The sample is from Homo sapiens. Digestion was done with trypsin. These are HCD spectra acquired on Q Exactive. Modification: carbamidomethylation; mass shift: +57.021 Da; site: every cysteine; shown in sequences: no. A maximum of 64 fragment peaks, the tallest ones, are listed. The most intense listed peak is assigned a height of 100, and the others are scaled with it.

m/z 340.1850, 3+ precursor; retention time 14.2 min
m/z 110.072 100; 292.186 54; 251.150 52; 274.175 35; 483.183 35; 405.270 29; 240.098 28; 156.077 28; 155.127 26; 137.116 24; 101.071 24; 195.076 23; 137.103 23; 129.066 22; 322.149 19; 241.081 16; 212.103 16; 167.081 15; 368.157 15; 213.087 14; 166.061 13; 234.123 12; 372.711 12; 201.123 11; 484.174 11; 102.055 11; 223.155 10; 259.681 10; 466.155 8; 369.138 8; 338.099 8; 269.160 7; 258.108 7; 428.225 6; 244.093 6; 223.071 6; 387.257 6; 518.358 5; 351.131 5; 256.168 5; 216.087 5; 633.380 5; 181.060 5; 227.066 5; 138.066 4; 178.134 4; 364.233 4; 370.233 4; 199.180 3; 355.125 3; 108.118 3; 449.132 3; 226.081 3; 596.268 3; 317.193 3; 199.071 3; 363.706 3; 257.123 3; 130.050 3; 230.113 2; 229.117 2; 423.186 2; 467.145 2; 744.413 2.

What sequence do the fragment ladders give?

At charge 3+, a precursor m/z of 340.1850 gives a neutral mass of 1017.533 Da.

y ladder as read from the C-terminus, with water plus a proton (19.018) as the base:
y1 155.127: +136.109 = K(+8.01)
y2 292.186: +137.059 = H
y3 405.270: +113.084 = L/I
y4 518.358: +113.088 = L/I
y5 633.380: +115.022 = D
From the final y ion to the whole peptide (MH+): 385.16 = a gap that this step does not resolve

Sequence with mass gaps: <gap 385.16>DLLHK(+8). L stands for leucine or isoleucine, which have the same mass.

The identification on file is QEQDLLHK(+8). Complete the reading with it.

385.16 Da is QEQ, whose residues add up to 385.160.
Whole peptide: calculated 1017.533 Da, measured 1017.533.

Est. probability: 0.99
Annotated peaks: a1 101.071, imm(E) 102.055, imm(H) 110.072, y1-18 137.116, y1 155.127, internal DL-28 201.123, internal LH-28 223.155, internal DL 229.117, a2 230.113, b2-18 240.098, b2-17 241.081, internal QD 244.093, internal LH 251.150, b2 258.108, y4(2+) 259.681, y2-18 274.175, y2 292.186, y5(2+) 317.193, internal LLH 364.233, b3-18 368.157, b3-17 369.138, y6-17(2+) 372.711, y3-18 387.257, y3 405.270, b4-18 483.183, y4 518.358, b5-18 596.268, y5 633.380, y6-17 744.413